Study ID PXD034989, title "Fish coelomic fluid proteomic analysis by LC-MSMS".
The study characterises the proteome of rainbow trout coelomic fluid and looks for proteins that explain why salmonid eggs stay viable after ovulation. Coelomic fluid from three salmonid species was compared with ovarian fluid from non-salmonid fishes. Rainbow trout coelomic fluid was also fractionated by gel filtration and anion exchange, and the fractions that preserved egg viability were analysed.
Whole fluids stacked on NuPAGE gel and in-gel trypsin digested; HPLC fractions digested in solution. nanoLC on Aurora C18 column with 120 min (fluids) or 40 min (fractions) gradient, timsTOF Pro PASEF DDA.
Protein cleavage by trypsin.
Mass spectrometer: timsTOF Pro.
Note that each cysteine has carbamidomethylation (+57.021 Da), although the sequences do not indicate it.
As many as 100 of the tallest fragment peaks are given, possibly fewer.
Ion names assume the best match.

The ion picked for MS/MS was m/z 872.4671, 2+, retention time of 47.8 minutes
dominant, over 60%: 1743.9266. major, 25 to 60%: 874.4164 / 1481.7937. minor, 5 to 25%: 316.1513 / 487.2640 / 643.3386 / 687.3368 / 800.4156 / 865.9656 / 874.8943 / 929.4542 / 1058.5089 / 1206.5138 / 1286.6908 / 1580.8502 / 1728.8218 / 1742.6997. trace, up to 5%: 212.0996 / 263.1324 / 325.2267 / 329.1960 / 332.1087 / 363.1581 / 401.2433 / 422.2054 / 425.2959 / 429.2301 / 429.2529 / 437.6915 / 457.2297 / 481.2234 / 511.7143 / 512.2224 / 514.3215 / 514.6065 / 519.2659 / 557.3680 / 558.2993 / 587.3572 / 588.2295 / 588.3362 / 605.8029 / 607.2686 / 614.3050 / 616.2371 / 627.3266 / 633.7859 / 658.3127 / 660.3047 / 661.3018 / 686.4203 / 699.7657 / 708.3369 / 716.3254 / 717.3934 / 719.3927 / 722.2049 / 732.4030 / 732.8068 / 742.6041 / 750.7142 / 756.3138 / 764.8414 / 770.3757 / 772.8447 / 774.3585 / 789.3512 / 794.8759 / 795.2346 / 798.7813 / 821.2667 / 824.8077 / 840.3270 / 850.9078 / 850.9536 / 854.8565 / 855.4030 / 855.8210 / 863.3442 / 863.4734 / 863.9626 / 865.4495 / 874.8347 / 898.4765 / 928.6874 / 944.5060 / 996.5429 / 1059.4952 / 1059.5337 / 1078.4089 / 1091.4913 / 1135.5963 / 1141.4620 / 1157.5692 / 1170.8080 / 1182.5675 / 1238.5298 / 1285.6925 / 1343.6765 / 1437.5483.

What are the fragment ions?
329.1960	y3
487.2640	y5
558.2993	y6
587.3572	b5
643.3386	y12++
686.4203	b6
687.3368	y7
732.4030	y14-H2O++
800.4156	y8
863.4734	precursor-H2O++
863.9626	precursor-NH3++
929.4542	y9
944.5060	b8
1058.5089	y10
1157.5692	y11
1285.6925	y12
1481.7937	y14
1580.8502	y15
1743.9266	precursor

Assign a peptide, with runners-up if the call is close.
YVPVKVEELEAGTPGR
ID confidence: 99%
Competing matches: none

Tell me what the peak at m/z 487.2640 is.
m/z 487.2640 is labelled y5, which refers to the last 5 residues (GTPGR), charge 1+.

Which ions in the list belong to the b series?
b5, b6 and b8.

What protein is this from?
thioredoxin-disulfide reductase (NADPH) (GSONMT00081060001, A0A060VZ45, Oncorhynchus mykiss), residues 413 to 428 (other genes whose proteins hold it: 7).